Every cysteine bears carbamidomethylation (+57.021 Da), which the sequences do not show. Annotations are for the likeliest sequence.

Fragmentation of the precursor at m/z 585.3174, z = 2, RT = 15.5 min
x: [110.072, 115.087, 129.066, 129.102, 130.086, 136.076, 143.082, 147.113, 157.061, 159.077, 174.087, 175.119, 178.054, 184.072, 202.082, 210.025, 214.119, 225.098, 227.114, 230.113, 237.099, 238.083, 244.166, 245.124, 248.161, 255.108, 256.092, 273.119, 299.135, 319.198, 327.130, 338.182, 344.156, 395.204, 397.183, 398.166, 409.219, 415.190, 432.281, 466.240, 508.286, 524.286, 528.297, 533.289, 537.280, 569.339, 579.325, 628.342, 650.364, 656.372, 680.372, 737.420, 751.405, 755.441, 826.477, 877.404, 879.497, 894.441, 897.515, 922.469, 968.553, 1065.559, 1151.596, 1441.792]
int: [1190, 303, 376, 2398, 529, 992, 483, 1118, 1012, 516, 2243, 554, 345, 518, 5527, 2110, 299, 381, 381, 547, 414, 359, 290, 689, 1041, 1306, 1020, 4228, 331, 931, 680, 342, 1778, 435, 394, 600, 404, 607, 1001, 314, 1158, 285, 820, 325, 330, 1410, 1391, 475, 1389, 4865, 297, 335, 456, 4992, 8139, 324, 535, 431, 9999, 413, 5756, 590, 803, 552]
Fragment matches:
147.11: y_1 +K
248.16: y_2 +T
319.20: y_3 +A
432.28: y_4 +L
569.34: y_5 +H
656.37: y_6 +S
755.44: y_7 +V
826.48: y_8 +A
897.52: y_9 +A
968.55: y_10 +A
528.30: y_11^2 +S
202.08: b_2 +NS
273.12: b_3 +A
344.16: b_4 +A
415.19: b_5 +A
922.47: b_10
129.10: y_1-18
130.09: y_1-17
879.50: y_9-18
184.07: b_2-18
255.11: b_3-18
256.09: b_3-17
327.13: b_4-17
397.18: b_5-18
398.17: b_5-17
174.09: a_2
245.12: a_3
115.09: int. AA-28
143.08: int. AA
159.08: int. SA
214.12: int. AAA
225.10: int. SH
230.11: int. SAA
338.18: int. SHL
395.20: int. AVSH
409.22: int. SHLA
110.07: imm. H
Best hit: NSAAAVSHLATK, probability 99%
PTMs: none | Chemical formula: C49H84N16O17 | Theoretical neutral mass: 1168.6200 Da | From protein: NADbinding domain 4 domain containing protein (ACA1_115880, L8H4L6) | Stretches of unproven order: none

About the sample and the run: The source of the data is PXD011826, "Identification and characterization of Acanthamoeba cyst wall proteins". Sample: Acanthamoeba castellanii str. Neff. The proteins had been digested by trypsin.